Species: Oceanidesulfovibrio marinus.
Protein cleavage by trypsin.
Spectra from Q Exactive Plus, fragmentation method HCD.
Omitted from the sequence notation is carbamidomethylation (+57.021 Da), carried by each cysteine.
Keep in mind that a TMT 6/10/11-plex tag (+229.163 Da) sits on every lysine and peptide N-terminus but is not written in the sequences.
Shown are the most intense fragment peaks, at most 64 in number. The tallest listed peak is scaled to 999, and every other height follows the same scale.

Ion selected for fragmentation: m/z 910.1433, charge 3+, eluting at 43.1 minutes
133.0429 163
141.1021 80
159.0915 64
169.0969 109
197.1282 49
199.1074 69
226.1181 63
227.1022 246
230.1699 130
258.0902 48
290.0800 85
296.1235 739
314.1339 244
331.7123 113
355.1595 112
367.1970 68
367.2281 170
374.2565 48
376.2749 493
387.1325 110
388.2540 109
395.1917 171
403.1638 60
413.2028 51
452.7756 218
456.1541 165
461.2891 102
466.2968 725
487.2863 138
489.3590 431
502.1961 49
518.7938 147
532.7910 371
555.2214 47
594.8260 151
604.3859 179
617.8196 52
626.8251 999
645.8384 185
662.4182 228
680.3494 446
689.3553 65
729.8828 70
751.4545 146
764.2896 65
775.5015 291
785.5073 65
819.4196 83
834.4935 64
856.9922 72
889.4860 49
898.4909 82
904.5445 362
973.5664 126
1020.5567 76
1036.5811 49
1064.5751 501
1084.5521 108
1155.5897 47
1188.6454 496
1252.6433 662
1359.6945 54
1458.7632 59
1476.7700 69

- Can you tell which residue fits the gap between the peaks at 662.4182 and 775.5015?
  Difference 113.0833, in line with leucine or isoleucine (L/I) (residue mass 113.0841).

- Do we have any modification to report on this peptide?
  Yes, oxidation on M16.

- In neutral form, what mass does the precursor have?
  2727.408 Da, i.e. (m/z − 1.00728) × 3.

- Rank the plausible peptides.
  HVPVIECPESVPAGEM(+15.99)FDIK
Match confidence: 99%

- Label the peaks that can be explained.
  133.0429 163 imm. C(cam)
141.1021 80 internal PA-CO
159.0915 64 ?
169.0969 109 internal PA
197.1282 49 internal VP
199.1074 69 internal PE-CO
226.1181 63 internal PAG
227.1022 246 internal PE
230.1699 130 cleaved tag
258.0902 48 internal CP
290.0800 85 internal EC
296.1235 739 internal PES-H2O
314.1339 244 internal PES
331.7123 113 b4^2
355.1595 112 internal PAGE
367.1970 68 ?
367.2281 170 b1
374.2565 48 ?
376.2749 493 y1
387.1325 110 internal ECP
388.2540 109 b5^2
395.1917 171 ?
403.1638 60 internal IEC
413.2028 51 internal PESV
452.7756 218 b6^2
456.1541 165 ?
461.2891 102 ?
466.2968 725 b2
487.2863 138 ?
489.3590 431 y2
502.1961 49 internal PAGEM(+15.99)
518.7938 147 ?
532.7910 371 b7^2
555.2214 47 ?
594.8260 151 y9-CH4SO^2
604.3859 179 y3
617.8196 52 y9-H2O^2
626.8251 999 y9^2
645.8384 185 b9^2
662.4182 228 b4
680.3494 446 b10-H2O^2
689.3553 65 b10^2
729.8828 70 b11-H2O^2
751.4545 146 y4
764.2896 65 ?
775.5015 291 b5
785.5073 65 ?
819.4196 83 ?
834.4935 64 y5-CH4SO
856.9922 72 ?
889.4860 49 ?
898.4909 82 y5
904.5445 362 b6
973.5664 126 ?
1020.5567 76 y7-CH4SO
1036.5811 49 a7
1064.5751 501 b7
1084.5521 108 y7
1155.5897 47 y8
1188.6454 496 y9-CH4SO
1252.6433 662 y9
1359.6945 54 b10-H2O
1458.7632 59 b11-H2O
1476.7700 69 b11

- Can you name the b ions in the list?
  b1, b2, b4, b5, b6, b7, b9, b10 and b11.

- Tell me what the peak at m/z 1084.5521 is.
  m/z: 1084.5521 | Ion: y7 | Description: the last 7 residues (GEMFDIK), charge 1+

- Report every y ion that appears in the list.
  y1, y2, y3, y4, y5, y7, y8 and y9.

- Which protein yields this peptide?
  Neelaredoxin (DQK91_14115, A0A6P1ZET7), residues 17 to 36.